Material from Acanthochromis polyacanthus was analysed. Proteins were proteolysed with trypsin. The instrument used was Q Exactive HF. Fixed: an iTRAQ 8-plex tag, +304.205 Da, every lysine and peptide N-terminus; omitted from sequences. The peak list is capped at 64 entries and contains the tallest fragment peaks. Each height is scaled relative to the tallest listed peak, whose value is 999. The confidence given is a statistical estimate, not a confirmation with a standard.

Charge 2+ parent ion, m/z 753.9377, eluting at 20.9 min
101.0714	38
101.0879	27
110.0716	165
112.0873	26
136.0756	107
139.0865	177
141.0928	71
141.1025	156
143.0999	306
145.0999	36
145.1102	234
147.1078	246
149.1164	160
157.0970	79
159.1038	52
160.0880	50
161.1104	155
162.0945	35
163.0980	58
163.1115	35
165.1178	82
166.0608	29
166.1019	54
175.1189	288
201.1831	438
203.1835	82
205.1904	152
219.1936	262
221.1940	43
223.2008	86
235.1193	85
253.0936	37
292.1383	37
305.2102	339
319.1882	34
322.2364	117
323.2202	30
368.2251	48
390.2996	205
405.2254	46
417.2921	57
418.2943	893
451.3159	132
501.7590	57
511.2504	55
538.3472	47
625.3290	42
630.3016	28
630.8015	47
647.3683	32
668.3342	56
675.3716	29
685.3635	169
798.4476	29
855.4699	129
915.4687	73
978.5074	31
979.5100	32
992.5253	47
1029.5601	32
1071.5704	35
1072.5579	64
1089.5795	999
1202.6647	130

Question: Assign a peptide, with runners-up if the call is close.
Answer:
- IPHGLPGIQDR | firm

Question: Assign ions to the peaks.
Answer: immonium Q 101.0714; immonium H 110.0716; immonium R-NH3 112.0873; y1 175.1189; int PHG 292.1383; intact tag 305.2102; a1 390.2996; int PHGL 405.2254; b1 418.2943; int PGIQD 511.2504; y6-NH3 668.3342; y6 685.3635; y7 798.4476; y8 855.4699; y9 992.5253; y10-H2O 1071.5704; y10-NH3 1072.5579; y10 1089.5795

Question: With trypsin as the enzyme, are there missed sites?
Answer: None.

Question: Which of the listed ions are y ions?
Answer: y1, y6, y7, y8, y9 and y10.

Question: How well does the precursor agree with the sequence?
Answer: The m/z should be 753.9383 in theory, so the error is -0.8 ppm.

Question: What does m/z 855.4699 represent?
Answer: Peak m/z 855.4699 -> y8: the last 8 residues (GLPGIQDR), charge 1+.